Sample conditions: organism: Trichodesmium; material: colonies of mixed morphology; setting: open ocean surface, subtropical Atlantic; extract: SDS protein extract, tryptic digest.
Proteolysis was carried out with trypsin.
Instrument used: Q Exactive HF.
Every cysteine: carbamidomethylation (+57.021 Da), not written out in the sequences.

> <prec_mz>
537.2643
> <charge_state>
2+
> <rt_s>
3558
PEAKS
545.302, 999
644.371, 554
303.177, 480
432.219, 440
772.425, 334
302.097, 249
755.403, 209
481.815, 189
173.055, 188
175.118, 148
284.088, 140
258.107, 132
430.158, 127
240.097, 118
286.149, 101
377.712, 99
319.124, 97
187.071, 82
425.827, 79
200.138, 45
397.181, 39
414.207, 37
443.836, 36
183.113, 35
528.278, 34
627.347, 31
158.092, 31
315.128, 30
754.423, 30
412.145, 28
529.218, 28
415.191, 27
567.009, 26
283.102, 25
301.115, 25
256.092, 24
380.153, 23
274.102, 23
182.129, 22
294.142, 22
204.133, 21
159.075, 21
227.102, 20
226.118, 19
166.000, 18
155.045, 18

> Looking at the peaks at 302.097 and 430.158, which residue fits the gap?
The gap comes to 128.061. The residue that fits is glutamine (Q), residue mass 128.059.

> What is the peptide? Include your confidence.
DGEQVLEQR (0.99)

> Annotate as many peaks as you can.
m/z 155.045: b2-H2O
m/z 158.092: y1-NH3
m/z 159.075: internal GE-CO
m/z 173.055: b2
m/z 175.118: y1
m/z 187.071: internal GE
m/z 240.097: internal EQ-H2O
m/z 258.107: internal EQ
m/z 274.102: a3
m/z 284.088: b3-H2O
m/z 286.149: y2-NH3
m/z 302.097: b3
m/z 303.177: y2
m/z 315.128: internal GEQ
m/z 377.712: y6-H2O^2
m/z 412.145: b4-H2O
m/z 414.207: y3-H2O
m/z 415.191: y3-NH3
m/z 430.158: b4
m/z 432.219: y3
m/z 528.278: y4-NH3
m/z 529.218: b5
m/z 545.302: y4
m/z 627.347: y5-NH3
m/z 644.371: y5
m/z 754.423: y6-H2O
m/z 755.403: y6-NH3
m/z 772.425: y6

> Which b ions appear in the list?
b2, b3, b4 and b5.